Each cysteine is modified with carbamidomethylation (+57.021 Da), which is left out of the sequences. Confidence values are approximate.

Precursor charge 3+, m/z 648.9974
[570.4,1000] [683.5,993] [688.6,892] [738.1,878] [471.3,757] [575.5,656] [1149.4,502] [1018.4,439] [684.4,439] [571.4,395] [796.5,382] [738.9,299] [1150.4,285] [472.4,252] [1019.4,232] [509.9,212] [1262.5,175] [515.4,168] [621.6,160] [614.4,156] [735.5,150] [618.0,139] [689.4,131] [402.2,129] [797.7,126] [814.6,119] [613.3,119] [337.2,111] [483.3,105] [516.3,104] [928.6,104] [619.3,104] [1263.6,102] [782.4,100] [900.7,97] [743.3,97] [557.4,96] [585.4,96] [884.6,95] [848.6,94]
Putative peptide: [Delta:H(2)C(2)]-ESDM[Oxidation]RDELMLIVPVQK
Confidence: 0.30
Peak assignments: 471.3 -> y4 | 472.4 -> y4+i | 509.9 -> b8^2 | 570.4 -> y5 | 571.4 -> y5+i | 575.5 -> b9^2 | 585.4 -> y10^2 | 683.5 -> y6 | 684.4 -> y6+i | 688.6 -> b11^2 | 738.1 -> b12^2 | 796.5 -> y7 | 797.7 -> y7+i | 1018.4 -> b8 | 1019.4 -> b8+i | 1149.4 -> b9 | 1150.4 -> b9+i | 1262.5 -> b10 | 1263.6 -> b10+i

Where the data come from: Derived from Trypanosoma cruzi Dm28c. Sample conditions: strain: Dm28c; treatment: pull-down bait TcSub2. The protease here was trypsin. What were the spectra measured on? LTQ Orbitrap XL ETD. Low-resolution MS/MS; allow 0.5 m/z on fragment masses.